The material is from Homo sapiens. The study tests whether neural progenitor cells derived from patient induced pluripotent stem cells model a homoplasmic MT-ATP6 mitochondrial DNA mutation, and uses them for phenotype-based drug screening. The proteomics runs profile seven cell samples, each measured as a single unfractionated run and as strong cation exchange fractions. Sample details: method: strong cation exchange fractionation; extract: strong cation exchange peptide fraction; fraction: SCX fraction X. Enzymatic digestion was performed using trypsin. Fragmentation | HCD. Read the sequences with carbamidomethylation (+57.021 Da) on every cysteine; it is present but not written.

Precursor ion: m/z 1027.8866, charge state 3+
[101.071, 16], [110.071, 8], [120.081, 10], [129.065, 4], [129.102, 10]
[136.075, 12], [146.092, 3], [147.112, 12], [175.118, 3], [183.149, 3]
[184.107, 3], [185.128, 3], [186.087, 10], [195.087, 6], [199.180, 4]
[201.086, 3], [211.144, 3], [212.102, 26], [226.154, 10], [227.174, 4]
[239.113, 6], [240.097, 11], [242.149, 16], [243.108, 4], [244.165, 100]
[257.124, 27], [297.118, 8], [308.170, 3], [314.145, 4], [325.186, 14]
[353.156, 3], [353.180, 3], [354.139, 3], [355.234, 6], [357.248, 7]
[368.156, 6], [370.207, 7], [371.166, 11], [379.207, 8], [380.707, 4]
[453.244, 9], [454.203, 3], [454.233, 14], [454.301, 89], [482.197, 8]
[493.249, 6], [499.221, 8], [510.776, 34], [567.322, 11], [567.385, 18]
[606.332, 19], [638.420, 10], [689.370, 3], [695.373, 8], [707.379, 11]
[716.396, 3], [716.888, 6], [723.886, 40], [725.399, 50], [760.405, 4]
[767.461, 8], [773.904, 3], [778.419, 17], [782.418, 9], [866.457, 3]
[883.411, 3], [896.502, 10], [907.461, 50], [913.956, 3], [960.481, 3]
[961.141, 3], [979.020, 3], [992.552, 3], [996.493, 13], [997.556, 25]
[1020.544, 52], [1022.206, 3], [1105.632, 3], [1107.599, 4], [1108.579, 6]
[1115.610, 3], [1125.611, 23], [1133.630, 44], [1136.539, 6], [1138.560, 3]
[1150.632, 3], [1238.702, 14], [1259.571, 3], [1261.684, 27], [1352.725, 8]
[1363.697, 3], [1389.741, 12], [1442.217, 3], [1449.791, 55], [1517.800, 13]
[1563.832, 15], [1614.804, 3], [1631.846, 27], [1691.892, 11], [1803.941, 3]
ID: HGLANLTAELLQQGANPNLQTEEALPLPK at M+1
Match confidence: 90%
Modified residues: none; Theoretical neutral mass: 3079.6302 Da; Explained intensity: 89%; Cleavages seen: 27 of 28; Source protein: Rabankyrin-5 (ANKFY1, Q9P2R3); Residues: 501-529
Fragment ions:
| m/z | ion |
|---|---|
| 147.11 | y1 |
| 244.17 | y2 |
| 357.25 | y3 |
| 454.30 | y4 |
| 567.39 | y5 |
| 638.42 | y6 |
| 767.46 | y7 |
| 896.50 | y8 |
| 997.56 | y9 |
| 1125.61 | y10 |
| 1238.70 | y11 |
| 1352.73 | y12 |
| 1449.79 | y13 |
| 725.40 | y13++ |
| 1563.83 | y14 |
| 782.42 | y14++ |
| 1691.89 | y16 |
| 195.09 | b2 |
| 308.17 | b3 |
| 379.21 | b4 |
| 493.25 | b5 |
| 606.33 | b6 |
| 707.38 | b7 |
| 778.42 | b8 |
| 907.46 | b9 |
| 454.23 | b9++ |
| 1020.54 | b10 |
| 510.78 | b10++ |
| 1133.63 | b11 |
| 567.32 | b11++ |
| 1261.68 | b12 |
| 1389.74 | b13 |
| 695.37 | b13++ |
| 723.89 | b14++ |
| 1517.80 | b15 |
| 1631.85 | b16 |
| 129.10 | y1-H2O |
| 226.15 | y2-H2O |
| 1107.60 | y10-H2O |
| 1108.58 | y10-NH3 |
| 716.40 | y13-H2O++ |
| 716.89 | y13-NH3++ |
| 773.90 | y14-NH3++ |
| 689.37 | b7-H2O |
| 760.41 | b8-H2O |
| 380.71 | b8-H2O++ |
| 1115.61 | b11-H2O |
| 1614.80 | b16-NH3 |
| 992.55 | a10 |
| 1105.63 | a11 |
| 129.07 | int GA |
| 183.15 | int LP-CO |
| 184.11 | int NP-CO |
| 185.13 | int LA |
| 186.09 | int AN |
| 199.18 | int LL-CO |
| 201.09 | int AE |
| 211.14 | int LP |
| 212.10 | int NP |
| 227.17 | int LL |
| 242.15 | int LQ |
| 243.11 | int GAN |
| 257.12 | int QQ |
| 314.15 | int QQG |
| 325.19 | int PNL |
| 355.23 | int LLQ |
| 370.21 | int LQQ |
| 371.17 | int QGAN |
| 453.24 | int PNLQ |
| 101.07 | imm Q |
| 110.07 | imm H |